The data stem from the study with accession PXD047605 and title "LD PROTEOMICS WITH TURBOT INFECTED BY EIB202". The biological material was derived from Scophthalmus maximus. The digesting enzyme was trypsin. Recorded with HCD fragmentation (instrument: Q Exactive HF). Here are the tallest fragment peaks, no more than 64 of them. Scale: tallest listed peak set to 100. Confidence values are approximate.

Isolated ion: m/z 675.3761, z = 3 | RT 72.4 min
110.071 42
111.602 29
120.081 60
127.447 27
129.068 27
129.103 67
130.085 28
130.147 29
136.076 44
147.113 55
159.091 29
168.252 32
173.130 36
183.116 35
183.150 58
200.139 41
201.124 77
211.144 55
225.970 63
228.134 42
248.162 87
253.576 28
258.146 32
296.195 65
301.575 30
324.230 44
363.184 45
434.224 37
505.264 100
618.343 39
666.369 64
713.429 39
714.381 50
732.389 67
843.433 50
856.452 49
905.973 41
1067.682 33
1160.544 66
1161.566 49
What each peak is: y1 +K (147.11); y2 +T (248.16); y3 +D (363.18); y4 +A (434.22); y5 +A (505.26); y6 +L (618.34); y7 +N (732.39); y11 (1160.54); b2 +IS (201.12); y1-H2O (129.10); y1-NH3 (130.09); y7-H2O (714.38); y8-NH3 (843.43); b2-H2O (183.12); b3-H2O (296.20); a2 (173.13); internal LP-CO (183.15); internal LN-CO (200.14); internal LP (211.14); internal LN (228.13); internal LPI (324.23)
Top candidate: ISLPILNLDANQNLAADTK
How sure: 99%
Runners-up: -
PTMs: none; Molecular formula: C88H150N24O30; Precursor error: +5.7 ppm; Matched intensity: 61%; Bond coverage: 9 of 18